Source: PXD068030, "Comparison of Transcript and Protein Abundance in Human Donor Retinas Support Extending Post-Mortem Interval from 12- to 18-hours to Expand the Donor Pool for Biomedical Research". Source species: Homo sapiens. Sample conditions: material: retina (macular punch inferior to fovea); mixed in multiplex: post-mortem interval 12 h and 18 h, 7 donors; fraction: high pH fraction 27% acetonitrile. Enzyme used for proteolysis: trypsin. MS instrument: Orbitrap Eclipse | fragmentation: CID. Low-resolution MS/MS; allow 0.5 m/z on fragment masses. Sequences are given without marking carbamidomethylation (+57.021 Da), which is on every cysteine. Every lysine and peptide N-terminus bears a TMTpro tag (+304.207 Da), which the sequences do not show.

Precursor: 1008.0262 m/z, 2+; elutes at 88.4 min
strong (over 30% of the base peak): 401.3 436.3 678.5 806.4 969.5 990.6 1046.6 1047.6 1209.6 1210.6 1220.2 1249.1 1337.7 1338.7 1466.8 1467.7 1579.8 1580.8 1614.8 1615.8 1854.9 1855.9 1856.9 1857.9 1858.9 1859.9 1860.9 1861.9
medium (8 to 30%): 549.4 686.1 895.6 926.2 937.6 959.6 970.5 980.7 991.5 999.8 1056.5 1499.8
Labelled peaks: 401.3 y3+, 436.3 b1+, 549.4 b2+, 678.5 b3+, 806.4 b4+, 959.6 y8+, 969.5 b5+, 970.5 b5+ 13C, 999.8 p-NH3++, 1046.6 y9+, 1047.6 y9+ 13C, 1056.5 b6+, 1209.6 y10+, 1337.7 y11+, 1466.8 y12+, 1467.7 y12+ 13C, 1499.8 b10+, 1579.8 y13+, 1614.8 b11+, 1615.8 b11+ 13C
Possible peptides:
  MLEQYSSNLEDLIR (confident)
Modifications: only the fixed ones; Elemental formula: C81[13C]7H144N20[15N]2O29S; Explained intensity: 43%; Backbone bonds with an ion: 8 of 13